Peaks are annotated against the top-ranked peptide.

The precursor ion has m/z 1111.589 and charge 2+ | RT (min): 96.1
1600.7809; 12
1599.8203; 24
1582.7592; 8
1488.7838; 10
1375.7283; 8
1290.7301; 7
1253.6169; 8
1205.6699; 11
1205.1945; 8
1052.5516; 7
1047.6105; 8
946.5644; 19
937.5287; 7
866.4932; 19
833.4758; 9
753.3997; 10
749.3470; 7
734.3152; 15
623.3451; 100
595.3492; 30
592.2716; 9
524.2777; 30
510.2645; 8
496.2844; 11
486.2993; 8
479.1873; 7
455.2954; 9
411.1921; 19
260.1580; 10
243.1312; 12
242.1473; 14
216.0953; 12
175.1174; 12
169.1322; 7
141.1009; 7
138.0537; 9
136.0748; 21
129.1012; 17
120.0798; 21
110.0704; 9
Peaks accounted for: 260.1580 is y_2 +QL, 1599.8203 is y_16, 411.1921 is b_3 +[Gln->pyro-Glu]-QGK[GG], 524.2777 is b_4 +L, 623.3451 is b_5 +V, 833.4758 is b_7 +PL, 946.5644 is b_8 +L, 1047.6105 is b_9 +T, 242.1473 is y_2-H2O, 243.1312 is y_2-NH3, 496.2844 is a_4, 595.3492 is a_5, 455.2954 is int K[GG]LV
Leading candidate: [Gln->pyro-Glu]-QGK[GG]LVPLLTEAGAIADNSSQL (probable)
Modified residues: cyclisation to pyroglutamate on the N-terminus and a diglycine remnant of ubiquitin on K3
Molecular formula: C96H160N26O34
Matched intensity: 51%
Bond coverage: 7 of 20
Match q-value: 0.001

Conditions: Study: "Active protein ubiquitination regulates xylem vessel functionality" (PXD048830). Sample source (organism): Arabidopsis thaliana. Recorded for this sample: material: seedling; treatment: dexamethasone (DEX); dose: 10 uM; time: 6 h; medium: Murashige and Skoog medium; extract: ubiquitin remnant (K-ε-GG) peptide immunoprecipitation. The peptides come from proteins digested with trypsin. Precursors were fragmented using HCD; instrument: Q Exactive Plus.